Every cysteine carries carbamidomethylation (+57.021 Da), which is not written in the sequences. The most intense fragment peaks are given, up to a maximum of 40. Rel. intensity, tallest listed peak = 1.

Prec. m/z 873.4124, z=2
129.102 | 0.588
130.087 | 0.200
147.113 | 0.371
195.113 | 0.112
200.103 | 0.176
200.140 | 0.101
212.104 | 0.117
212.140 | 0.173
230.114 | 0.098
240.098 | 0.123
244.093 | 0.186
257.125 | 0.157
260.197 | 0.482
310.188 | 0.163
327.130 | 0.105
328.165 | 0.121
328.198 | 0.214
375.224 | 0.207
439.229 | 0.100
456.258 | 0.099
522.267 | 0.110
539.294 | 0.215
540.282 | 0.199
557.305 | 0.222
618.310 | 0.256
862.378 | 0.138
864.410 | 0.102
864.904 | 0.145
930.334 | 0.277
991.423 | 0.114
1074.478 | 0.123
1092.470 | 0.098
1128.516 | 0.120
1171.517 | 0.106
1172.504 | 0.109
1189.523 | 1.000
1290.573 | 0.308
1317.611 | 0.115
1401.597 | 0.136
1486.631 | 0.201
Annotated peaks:
| m/z | ion |
|---|---|
| 147.11 | y1 |
| 260.20 | y2 |
| 375.22 | y3 |
| 618.31 | y5 |
| 862.38 | y7 |
| 991.42 | y8 |
| 1092.47 | y9 |
| 1189.52 | y10 |
| 1290.57 | y11 |
| 200.14 | b2 |
| 328.20 | b3 |
| 456.26 | b4 |
| 557.31 | b5 |
| 1128.52 | b10 |
| 1486.63 | b13 |
| 129.10 | y1-H2O |
| 130.09 | y1-NH3 |
| 1171.52 | y10-H2O |
| 1172.50 | y10-NH3 |
| 1401.60 | y12-NH3 |
| 310.19 | b3-H2O |
| 439.23 | b4-NH3 |
| 539.29 | b5-H2O |
| 540.28 | b5-NH3 |
| 864.41 | parent-H2O^2+ |
| 864.90 | parent-NH3^2+ |
| 200.10 | int(AQ) |
| 212.10 | int(QT-H2O) |
| 230.11 | int(QT) |
| 244.09 | int(NE) |
| 257.13 | int(QQ) |
| 328.17 | int(AQQ) |
Suggested sequence: KAQQTPTEEDNEDLK
Confidence in the match: high, 99%
Other possibilities: none
Mods: none | Theoretical neutral mass: 1744.8115 Da | Mass error: -0.7 ppm | Explained intensity: 86% | Protein: Microtubule cross-linking factor 3 (MTCL3, Q5TF21) | Residues: 512-526 | Species: Homo sapiens | Neutral mass: 1744.810 Da | Residues whose order the peaks leave open: K1-A2, E9-D10, N11-E12

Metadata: The sample analysed here came from Homo sapiens. Conditions of this sample: clinical group: histologically normal; time: adult; material: frontal cortex; extract: basic reversed-phase peptide fractionation; method: basic reversed-phase fractionation, LTQ Orbitrap Elite; fraction: 08. Protease: trypsin. For these spectra the fragmentation method was HCD.